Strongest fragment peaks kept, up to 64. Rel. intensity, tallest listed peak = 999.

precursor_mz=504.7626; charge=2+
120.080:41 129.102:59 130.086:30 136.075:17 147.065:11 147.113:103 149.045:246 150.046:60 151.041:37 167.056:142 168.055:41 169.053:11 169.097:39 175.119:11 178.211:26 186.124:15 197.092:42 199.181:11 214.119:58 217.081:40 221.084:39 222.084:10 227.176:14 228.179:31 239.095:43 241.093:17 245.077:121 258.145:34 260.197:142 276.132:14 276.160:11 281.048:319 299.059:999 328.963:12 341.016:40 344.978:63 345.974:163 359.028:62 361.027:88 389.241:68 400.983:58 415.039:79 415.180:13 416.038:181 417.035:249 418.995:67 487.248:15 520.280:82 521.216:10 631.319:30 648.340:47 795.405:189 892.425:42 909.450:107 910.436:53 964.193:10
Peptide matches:
#1 VNFQMLEK, probability 0.99
Modifications: none | Share of listed intensity explained: 21% | Backbone bonds with an ion: 6 of 7 | Protein match: 5'-3' exoribonuclease (LOC113504793, A0A7E5WQL7) | Stretches of unproven order: L6-E7
Identified fragments:
* 795.41 = y6
* 909.45 = y7
* 147.11 = y1
* 520.28 = y4
* 389.24 = y3
* 129.10 = y1-H2O
* 214.12 = b2
* 648.34 = y5
* 197.09 = b2-NH3
* 892.43 = y7-NH3
* 120.08 = imm. F
* 258.15 = y2-H2O
* 130.09 = y1-NH3
* 631.32 = y5-NH3
* 186.12 = a2

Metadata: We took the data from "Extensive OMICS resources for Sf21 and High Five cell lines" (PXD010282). Organisms in this study: Spodoptera frugiperda and Trichoplusia ni. Recorded for this sample: strain: High Five; material: cells; extract: tryptic peptides, high pH reversed-phase prefractionated; method: MaxQuant Andromeda peak list, HCD FTMS. Protease for the digest: trypsin. Fragment m/z values are singly charged equivalents where a charge could be assigned, and as recorded otherwise.